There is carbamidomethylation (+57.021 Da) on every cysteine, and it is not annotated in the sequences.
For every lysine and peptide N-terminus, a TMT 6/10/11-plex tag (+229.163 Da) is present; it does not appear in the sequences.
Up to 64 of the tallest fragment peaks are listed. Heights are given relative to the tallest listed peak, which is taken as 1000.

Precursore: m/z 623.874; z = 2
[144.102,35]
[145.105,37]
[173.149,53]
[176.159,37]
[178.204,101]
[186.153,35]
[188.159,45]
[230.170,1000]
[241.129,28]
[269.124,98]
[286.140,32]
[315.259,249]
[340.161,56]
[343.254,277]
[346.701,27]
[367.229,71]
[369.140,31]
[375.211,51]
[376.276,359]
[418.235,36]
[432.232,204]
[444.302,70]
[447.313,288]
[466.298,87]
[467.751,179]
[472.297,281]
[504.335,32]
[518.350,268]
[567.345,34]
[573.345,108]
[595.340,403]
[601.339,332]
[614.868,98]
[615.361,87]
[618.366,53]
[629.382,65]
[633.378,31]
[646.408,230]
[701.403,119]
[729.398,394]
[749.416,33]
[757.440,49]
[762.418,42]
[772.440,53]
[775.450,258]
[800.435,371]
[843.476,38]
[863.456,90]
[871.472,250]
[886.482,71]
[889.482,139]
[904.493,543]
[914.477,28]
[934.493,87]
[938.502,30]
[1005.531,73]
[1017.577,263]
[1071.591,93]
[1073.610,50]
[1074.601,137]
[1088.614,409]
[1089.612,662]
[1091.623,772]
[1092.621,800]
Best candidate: IEEQAAK, 99%
Formula: C49[13C]8H97N11[15N]2O17 | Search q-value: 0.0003
Fragment matches:
230.17  whole tag
904.49  y6
729.40  b4
800.44  b5
376.28  y1
601.34  b3
447.31  y2
472.30  b2
343.25  b1
518.35  y3
775.45  y5
871.47  b6
315.26  a1
646.41  y4
701.40  a4
573.35  a3
614.87  precursor-H2O 2+
615.36  precursor-NH3 2+
886.48  y6-H2O
444.30  a2
629.38  y4-NH3
772.44  a5
757.44  y5-H2O
843.48  a6

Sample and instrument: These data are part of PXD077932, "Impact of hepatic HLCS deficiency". Taxonomy: Mus musculus. Recorded for this sample: run type: fraction series; material: liver; genotype: Hlcs floxed; time: 24 h fasted; tmt mix: eGFP-injected control and iCre-injected Hlcs liver knockout; fraction: 16. Peptides were generated by digestion with trypsin. Acquired on Orbitrap Fusion Lumos with HCD.